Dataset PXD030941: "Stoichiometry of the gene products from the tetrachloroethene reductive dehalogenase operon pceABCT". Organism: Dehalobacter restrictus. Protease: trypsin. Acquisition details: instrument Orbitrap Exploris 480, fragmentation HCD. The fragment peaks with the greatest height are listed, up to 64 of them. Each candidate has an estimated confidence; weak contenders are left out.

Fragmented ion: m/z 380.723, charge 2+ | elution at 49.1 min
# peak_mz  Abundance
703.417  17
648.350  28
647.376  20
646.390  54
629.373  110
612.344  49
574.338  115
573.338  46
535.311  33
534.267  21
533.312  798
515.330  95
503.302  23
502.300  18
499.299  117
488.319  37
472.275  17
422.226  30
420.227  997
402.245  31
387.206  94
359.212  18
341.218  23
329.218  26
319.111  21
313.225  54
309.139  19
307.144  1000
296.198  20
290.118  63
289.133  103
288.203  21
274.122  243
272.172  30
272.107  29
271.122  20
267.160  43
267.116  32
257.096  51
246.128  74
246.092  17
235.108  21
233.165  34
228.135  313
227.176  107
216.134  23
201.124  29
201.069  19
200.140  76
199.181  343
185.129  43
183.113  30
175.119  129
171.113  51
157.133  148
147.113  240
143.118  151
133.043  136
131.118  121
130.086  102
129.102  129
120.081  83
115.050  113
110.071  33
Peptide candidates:
1. GGLILC(cam)K (high)
Modifications: carbamidomethylation on C6
Bond coverage: 6 of 6
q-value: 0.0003
Organism: Dehalobacter restrictus
Annotation: 307.144 -> y2, 420.227 -> y3, 533.312 -> y4, 199.181 -> internal-LI-CO, 228.135 -> b3, 274.122 -> internal-LC(cam), 147.113 -> y1, 143.118 -> internal-GL-CO, 133.043 -> imm(C(cam)), 129.102 -> y1-H2O, 115.050 -> b2, 629.373 -> y5-NH3, 227.176 -> internal-LI, 289.133 -> y2-H2O, 130.086 -> y1-NH3, 387.206 -> internal-ILC(cam), 200.140 -> a3, 246.128 -> internal-LC(cam)-CO, 290.118 -> y2-NH3, 646.390 -> y5, 313.225 -> a4, 171.113 -> internal-GL, 267.160 -> y4++, 341.218 -> b4, 703.417 -> y6